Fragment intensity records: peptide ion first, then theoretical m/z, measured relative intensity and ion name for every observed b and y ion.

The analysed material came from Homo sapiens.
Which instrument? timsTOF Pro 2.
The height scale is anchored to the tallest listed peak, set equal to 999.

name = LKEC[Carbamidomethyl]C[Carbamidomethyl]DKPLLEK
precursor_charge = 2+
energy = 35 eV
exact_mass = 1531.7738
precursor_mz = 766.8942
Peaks
'242.186': 782 (b2)
'276.155': 559 (y2)
'371.229': 530 (b3)
'389.239': 782 (y3)
'531.260': 740 (b4)
'599.376': 788 (y5)
'691.290': 493 (b5)
'727.471': 385 (y6)
'806.317': 548 (b6)
'842.498': 710 (y7)
'934.412': 999 (b7)
'1002.529': 584 (y8)
'1144.549': 409 (b9)
'1162.559': 451 (y9)
'1257.633': 373 (b10)
'1291.602': 596 (y10)
'1386.676': 451 (b11)

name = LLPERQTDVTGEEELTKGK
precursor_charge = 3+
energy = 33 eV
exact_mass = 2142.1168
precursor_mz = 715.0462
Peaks
'526.790': 866 (b9++)
'546.283': 854 (y10++)
'546.361': 769 (y5)
'595.817': 999 (y11++)
'675.404': 460 (y6)
'804.446': 388 (y7)
'933.489': 581 (y8)
'953.505': 406 (b8)
'958.982': 666 (y17++)
'970.502': 327 (b17++)
'990.510': 381 (y9)
'1052.573': 436 (b9)
'1091.558': 751 (y10)
'1190.626': 539 (y11)

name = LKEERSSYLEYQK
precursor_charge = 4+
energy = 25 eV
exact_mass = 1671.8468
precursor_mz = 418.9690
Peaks
'275.171': 446 (y2)
'415.722': 510 (b7++)
'422.216': 999 (y6++)
'438.235': 914 (y3)
'497.254': 751 (b8++)
'567.277': 631 (y4)
'587.299': 638 (y9++)
'680.361': 390 (y5)
'830.437': 652 (b7)
'993.500': 276 (b8)

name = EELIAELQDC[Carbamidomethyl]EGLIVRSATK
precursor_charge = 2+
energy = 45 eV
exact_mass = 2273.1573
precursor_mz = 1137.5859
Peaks
'372.177': 491 (b3)
'661.399': 999 (y6)
'685.340': 709 (b6)
'798.424': 653 (b7)
'944.589': 346 (y9)
'1041.510': 765 (b9)
'1233.662': 459 (y11)

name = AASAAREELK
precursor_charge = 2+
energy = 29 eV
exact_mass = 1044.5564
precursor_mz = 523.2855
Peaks
'260.197': 999 (y2)
'518.282': 329 (y4)
'528.289': 527 (b6)
'745.420': 60 (y6)
'786.374': 450 (b8)
'816.457': 412 (y7)
'899.458': 801 (b9)
'903.489': 801 (y8)
'974.527': 533 (y9)

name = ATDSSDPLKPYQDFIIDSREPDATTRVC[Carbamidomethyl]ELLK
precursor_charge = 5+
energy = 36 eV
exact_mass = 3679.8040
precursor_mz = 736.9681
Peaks
'288.119': 542 (b3)
'375.151': 548 (b4)
'595.832': 464 (y10++)
'662.354': 261 (y5)
'887.959': 333 (y15++)
'953.957': 999 (b17++)
'1002.015': 738 (y17++)
'1058.557': 516 (y18++)
'1119.619': 588 (y9)
'1253.634': 457 (y21++)